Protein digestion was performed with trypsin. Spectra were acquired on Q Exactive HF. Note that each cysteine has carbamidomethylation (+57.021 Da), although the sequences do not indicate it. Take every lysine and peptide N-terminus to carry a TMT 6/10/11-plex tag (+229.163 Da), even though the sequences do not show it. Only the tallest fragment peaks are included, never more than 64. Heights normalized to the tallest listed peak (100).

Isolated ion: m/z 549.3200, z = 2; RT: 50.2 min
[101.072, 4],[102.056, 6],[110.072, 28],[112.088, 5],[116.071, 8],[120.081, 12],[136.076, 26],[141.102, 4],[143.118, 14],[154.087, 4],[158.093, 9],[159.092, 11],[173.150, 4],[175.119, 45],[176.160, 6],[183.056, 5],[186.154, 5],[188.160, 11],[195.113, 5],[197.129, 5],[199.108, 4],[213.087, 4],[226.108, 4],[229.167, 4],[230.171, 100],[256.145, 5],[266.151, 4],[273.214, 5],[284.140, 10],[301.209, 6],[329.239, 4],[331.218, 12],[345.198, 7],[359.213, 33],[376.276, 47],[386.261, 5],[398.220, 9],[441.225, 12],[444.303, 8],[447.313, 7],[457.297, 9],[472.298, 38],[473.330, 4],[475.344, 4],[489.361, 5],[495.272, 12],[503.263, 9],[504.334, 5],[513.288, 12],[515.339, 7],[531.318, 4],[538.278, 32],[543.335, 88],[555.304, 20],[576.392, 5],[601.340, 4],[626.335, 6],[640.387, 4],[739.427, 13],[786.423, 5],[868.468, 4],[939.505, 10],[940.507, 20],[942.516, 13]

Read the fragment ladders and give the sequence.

The precursor appears at m/z 549.3200 with charge 2+; its neutral mass is 1096.625 Da.

From a start of water plus a proton (19.018), the y ions read from the C-terminal end:
y1 175.119: +156.101 = R
y ion 555.304: +380.185 = an unresolved gap
y ion 739.427: +184.123 = maybe A + L/I; order not shown
The whole peptide (MH+) lies 358.21 above the last y ion, matching E with the terminal +229.16

b ladder (N-terminus first), start = proton (1.007):
b1 359.213: +358.206 = E with the terminal +229.16
b2 472.298: +113.085 = L/I
b3 543.335: +71.037 = A
b4 640.387: +97.052 = P
MH+ less water exceeds the last b ion by 439.24, corresponding to an unresolved gap

From b 640.387, y 175.119 and the neutral mass: 283.13 = maybe P + W; order not shown

Result: ELAP{283.13}R, incomplete where a mass is shown. L = Leu or Ile.

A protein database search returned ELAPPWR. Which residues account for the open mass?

283.13 Da is PW, whose residues add up to 283.132.
Total: 1096.623 Da calculated, 1096.625 Da from the precursor.

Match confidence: 0.95
Fragment assignments: 102.056 immonium E; 112.088 immonium R-NH3; 158.093 y1-NH3; 159.092 immonium W; 175.119 y1; 195.113 int(PP); 230.171 tag ion; 256.145 int(PW-CO); 266.151 int(APP); 284.140 int(PW); 331.218 a1; 359.213 b1; 441.225 y3-NH3; 444.303 a2; 472.298 b2; 515.339 a3; 538.278 y4-NH3; 543.335 b3; 555.304 y4; 640.387 b4; 739.427 y6